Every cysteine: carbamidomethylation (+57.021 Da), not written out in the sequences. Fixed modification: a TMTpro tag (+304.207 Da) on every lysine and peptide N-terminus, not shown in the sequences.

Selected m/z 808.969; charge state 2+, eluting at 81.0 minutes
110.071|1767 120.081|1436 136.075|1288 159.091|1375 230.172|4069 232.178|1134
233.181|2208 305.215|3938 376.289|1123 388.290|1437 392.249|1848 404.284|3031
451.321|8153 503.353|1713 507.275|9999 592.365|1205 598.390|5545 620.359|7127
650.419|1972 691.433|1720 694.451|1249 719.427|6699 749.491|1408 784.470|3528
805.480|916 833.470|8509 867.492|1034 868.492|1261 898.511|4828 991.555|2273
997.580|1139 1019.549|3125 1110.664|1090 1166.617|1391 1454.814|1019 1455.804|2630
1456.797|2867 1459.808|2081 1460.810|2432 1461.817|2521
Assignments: 451.321: y1, 598.390: y2, 784.470: y3, 898.511: y4, 997.580: y5, 1110.664: y6, 392.249: b1, 507.275: b2, 620.359: b3, 719.427: b4, 833.470: b5, 1019.549: b6, 1166.617: b7, 592.365: a3, 691.433: a4, 805.480: a5, 991.555: a6, 120.081: F immonium, 159.091: W immonium, 305.215: cleaved tag
Best candidate: SDLVNWFK, probability 0.99
Mods: only the fixed ones
Elemental formula: C64[13C]14H119N13[15N]4O19
Calculated mass: 1615.9219 Da
Bonds covered: 7 of 7
Protein match: Nardilysin (NRDC, O43847)
Position in protein: 1066-1073

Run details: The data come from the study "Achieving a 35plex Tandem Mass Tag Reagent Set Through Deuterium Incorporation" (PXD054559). The sample was prepared from Homo sapiens. The sample: material: cells. Proteolytic enzyme: trypsin. Fragmented using HCD.